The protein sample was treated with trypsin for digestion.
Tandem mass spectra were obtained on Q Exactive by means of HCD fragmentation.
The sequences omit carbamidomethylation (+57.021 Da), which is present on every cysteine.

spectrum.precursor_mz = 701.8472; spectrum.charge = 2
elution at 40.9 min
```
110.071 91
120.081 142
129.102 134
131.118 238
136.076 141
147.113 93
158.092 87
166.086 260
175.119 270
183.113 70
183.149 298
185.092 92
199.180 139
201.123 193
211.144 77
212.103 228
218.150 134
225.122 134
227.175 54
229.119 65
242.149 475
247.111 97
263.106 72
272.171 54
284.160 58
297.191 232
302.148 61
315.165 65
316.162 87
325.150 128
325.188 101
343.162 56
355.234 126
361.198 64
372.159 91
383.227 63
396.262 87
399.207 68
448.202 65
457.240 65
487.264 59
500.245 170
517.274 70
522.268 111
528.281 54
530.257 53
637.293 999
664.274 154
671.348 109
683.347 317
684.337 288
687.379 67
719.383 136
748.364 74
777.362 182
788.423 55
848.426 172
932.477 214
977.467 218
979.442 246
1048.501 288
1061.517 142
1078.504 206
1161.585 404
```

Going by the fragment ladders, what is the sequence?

The precursor at m/z 701.8472, charge 2+, has a neutral mass of 1401.680 Da.

y ladder (C-terminus first), start = water + proton (19.018):
y1 147.113: +128.095 = K
y2 218.150: +71.037 = A
y4 448.202: +230.052 = a mass that would fit D + D
y6 664.274: +216.072 = maybe D + T, or E + S; order not shown
y7 777.362: +113.088 = L/I
y 979.442: +202.080 = maybe A + M, or T + T; order not shown
y 1078.504: +99.062 = V
From the final y ion to the full peptide (MH+): 324.18 = a stretch of undetermined residues

In the b series, reading runs from the N-terminus and begins at a proton (1.007):
b 212.103: +211.096 = maybe N + P; order not shown
b 325.188: +113.085 = L/I

The steps fix [211.096]LV[202.080]L[216.072][230.052]AK, where a mass stands for residues that they leave open. Read L as L or I.

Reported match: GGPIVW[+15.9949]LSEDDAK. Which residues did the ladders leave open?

Gap 211.096 -> GGP (211.096)
Gap 202.080 -> W[+15.9949] (202.074)
Gap 216.072 -> SE (216.075)
Gap 230.052 -> DD (230.054)
Peptide mass: 1401.678 Da (calculated).

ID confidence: 90%
Fragment annotation: 147.113 (y1); 218.150 (y2); 448.202 (y4); 664.274 (y6); 777.362 (y7); 979.442 (y8); 1078.504 (y9); 212.103 (b3); 325.188 (b4); 129.102 (y1-H2O); 201.123 (y2-NH3); 315.165 (y3-H2O); 297.191 (a4)